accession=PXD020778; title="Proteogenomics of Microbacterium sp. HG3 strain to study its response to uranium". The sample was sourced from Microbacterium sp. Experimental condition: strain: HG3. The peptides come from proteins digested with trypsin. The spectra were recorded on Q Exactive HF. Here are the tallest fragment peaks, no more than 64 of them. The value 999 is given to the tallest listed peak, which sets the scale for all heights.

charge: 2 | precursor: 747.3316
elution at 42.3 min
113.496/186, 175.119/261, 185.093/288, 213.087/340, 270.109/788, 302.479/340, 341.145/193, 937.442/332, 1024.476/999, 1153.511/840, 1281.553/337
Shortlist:
1) DPGAESSSVYYYR (0.99)
Modified residues: none | Chemical formula: C66H92N16O24 | Monoisotopic mass: 1492.6470 Da | Share of listed intensity explained: 82% | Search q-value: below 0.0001 | Measured neutral mass: 1492.649 Da
Ion assignments:
  175.119 y1+
  185.093 a2+
  213.087 b2+
  270.109 b3+
  341.145 b4+
  937.442 y7+
  1024.476 y8+
  1153.511 y9+